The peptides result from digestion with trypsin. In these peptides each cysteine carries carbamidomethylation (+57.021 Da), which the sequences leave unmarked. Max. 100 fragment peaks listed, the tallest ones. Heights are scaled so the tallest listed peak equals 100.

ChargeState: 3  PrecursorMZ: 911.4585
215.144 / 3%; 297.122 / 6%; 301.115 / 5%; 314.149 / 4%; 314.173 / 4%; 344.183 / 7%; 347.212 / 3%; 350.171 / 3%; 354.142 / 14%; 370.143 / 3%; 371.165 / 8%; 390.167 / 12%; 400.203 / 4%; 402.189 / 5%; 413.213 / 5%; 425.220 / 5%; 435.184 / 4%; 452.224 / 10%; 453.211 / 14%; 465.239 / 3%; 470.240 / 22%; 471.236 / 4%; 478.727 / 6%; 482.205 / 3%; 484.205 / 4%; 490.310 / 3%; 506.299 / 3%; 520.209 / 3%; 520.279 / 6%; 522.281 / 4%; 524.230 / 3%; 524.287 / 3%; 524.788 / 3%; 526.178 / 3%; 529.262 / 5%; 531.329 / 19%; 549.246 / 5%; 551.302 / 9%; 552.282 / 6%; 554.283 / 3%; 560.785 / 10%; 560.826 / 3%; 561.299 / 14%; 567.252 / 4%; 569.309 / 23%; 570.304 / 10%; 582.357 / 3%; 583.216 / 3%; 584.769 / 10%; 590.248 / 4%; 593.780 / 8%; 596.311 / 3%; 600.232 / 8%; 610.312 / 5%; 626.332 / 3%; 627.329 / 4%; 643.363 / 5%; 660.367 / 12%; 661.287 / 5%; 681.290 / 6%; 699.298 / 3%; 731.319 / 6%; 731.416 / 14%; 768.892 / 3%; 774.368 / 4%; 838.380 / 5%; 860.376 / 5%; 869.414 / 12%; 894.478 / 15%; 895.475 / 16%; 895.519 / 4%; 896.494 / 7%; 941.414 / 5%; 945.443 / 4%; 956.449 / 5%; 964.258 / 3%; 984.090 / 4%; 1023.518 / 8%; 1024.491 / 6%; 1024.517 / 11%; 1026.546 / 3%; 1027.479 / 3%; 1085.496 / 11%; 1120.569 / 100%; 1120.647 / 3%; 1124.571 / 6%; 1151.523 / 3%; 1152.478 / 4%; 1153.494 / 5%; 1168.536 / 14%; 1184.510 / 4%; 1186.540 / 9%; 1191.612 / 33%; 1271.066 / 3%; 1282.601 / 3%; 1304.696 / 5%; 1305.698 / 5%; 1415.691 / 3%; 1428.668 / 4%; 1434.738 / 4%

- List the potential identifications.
  QNAGVVGQDSETIELAPEYAEAIATR
Reliability: 99%

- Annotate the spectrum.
  b3-NH3 (297.12), int(GQD) (301.12), b3 (314.15), int(ELA) (314.17), int(ETI) (344.18), y3 (347.21), b4-NH3 (354.14), b4 (371.17), int(PEY) (390.17), b5-H2O (452.22), b5-NH3 (453.21), b5 (470.24), y5 (531.33), b6-H2O (551.30), b6-NH3 (552.28), y10++ (560.79), b6 (569.31), int(PEYAE) (590.25), y11++ (596.31), b7 (626.33), y6 (660.37), int(PEYAEA) (661.29), y7 (731.42), b9 (869.41), y8 (894.48), y8 isotope (895.48), b10 (956.45), y9 (1023.52), b11 (1085.50), y10 (1120.57), b12-H2O (1168.54), b12 (1186.54), y11 (1191.61), b13-NH3 (1282.60), y12 (1304.70), y12 isotope (1305.70), b14 (1428.67)

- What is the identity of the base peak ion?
  m/z 1120.569 corresponds to y10, i.e. the last 10 residues (PEYAEAIATR), charge 1+.

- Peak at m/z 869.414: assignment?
  The ion b9 gives the peak at m/z 869.414; it corresponds to the first 9 residues (QNAGVVGQD), charge 1+.